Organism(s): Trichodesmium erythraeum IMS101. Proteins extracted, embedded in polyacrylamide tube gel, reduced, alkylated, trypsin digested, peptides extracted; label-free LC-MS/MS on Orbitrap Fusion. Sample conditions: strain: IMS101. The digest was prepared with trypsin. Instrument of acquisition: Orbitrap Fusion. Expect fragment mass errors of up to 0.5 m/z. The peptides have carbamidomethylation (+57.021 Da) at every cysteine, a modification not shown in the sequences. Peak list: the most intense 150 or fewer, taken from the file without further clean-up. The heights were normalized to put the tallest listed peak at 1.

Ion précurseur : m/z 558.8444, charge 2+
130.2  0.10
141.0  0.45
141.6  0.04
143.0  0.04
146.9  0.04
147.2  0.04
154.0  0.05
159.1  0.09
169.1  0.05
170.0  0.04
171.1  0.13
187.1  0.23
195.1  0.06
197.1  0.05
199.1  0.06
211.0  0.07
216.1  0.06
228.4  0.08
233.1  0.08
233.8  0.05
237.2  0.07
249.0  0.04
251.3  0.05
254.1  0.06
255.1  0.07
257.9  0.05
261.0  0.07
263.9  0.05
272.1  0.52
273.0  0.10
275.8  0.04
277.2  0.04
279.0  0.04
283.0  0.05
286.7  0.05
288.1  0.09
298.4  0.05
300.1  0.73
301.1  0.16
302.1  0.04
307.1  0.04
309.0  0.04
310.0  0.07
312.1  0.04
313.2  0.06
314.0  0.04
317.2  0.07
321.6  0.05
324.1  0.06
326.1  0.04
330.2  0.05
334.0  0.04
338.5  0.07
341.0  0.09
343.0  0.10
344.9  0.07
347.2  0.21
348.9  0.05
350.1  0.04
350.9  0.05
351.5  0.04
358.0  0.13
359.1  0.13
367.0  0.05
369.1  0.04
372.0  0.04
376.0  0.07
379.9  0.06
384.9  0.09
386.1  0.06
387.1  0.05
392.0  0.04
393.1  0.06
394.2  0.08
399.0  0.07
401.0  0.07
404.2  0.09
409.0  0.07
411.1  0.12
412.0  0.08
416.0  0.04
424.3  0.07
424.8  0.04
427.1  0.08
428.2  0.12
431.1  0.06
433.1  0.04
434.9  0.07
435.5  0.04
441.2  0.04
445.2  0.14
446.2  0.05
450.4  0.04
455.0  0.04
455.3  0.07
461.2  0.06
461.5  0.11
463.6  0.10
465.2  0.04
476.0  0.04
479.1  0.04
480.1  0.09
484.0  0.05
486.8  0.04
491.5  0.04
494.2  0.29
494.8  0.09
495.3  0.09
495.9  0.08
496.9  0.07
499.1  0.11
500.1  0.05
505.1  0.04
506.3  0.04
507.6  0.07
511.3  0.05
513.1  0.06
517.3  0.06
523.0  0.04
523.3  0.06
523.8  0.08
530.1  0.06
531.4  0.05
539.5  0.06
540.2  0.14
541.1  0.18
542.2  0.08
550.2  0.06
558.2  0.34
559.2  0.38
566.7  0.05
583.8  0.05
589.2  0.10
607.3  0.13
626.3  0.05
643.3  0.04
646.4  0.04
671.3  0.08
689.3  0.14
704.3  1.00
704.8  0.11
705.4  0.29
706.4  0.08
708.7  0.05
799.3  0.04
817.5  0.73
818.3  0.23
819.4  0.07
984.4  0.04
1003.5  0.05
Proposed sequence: LWLPLFSLK
Reliability: high
Mods: none | Calculated monoisotopic mass: 1115.6743 Da | Share of listed intensity explained: 28% | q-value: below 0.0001 | Order not shown by the fragments: L1-W2, S7-K9
Peak assignments: 347.2 y3; 494.2 y4; 607.3 y5; 704.3 y6; 817.5 y7; 300.1 b2; 330.2 y3-NH3; 272.1 a2; 159.1 imm. W; 818.3 y7 M+1